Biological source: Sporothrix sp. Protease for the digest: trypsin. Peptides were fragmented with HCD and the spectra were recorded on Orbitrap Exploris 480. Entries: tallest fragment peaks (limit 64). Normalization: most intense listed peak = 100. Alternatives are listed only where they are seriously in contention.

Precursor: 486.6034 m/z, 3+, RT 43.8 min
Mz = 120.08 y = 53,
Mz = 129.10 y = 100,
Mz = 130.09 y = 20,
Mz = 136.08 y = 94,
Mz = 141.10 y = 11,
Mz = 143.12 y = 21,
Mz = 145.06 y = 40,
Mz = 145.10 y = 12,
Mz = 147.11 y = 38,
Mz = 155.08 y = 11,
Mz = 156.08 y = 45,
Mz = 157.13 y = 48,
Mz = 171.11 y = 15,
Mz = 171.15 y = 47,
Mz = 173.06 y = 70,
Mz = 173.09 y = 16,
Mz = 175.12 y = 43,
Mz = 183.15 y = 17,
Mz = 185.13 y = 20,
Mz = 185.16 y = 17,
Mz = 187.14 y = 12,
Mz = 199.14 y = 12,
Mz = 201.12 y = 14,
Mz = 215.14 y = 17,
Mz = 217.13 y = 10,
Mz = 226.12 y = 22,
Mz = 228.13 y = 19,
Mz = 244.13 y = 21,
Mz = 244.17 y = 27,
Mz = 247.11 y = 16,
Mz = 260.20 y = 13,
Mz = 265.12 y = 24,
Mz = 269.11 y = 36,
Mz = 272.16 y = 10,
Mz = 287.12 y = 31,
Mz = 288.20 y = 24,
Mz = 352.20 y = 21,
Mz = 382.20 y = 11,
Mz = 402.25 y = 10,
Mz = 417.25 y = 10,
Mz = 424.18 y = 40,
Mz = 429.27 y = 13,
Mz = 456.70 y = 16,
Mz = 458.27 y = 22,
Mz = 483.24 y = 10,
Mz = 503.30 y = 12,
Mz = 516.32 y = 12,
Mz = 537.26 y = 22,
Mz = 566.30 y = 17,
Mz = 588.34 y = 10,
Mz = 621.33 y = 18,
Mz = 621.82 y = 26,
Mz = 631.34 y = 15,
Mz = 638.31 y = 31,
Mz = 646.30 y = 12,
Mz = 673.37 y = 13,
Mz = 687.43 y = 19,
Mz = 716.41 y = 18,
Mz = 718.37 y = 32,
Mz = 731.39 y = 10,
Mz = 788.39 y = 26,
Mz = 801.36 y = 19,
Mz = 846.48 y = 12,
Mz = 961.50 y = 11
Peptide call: VVQGLDKSDVELR 99%
Modified residues: none
Formula: C62H108N18O22
Calculated monoisotopic mass: 1456.7886 Da
Precursor mass error: -0.1 ppm
Backbone bonds with an ion: 10 of 12
Precursor neutral mass: 1456.788 Da
Order not fixed by the main ion series: G4-L5
Peak assignments: 175.12 [y1], 288.20 [y2], 417.25 [y3], 516.32 [y4], 631.34 [y5], 718.37 [y6], 846.48 [y7], 961.50 [y8], 566.30 [y10²⁺], 199.14 [b2], 621.33 [y11-H2O²⁺], 621.82 [y11-NH3²⁺], 171.15 [a2]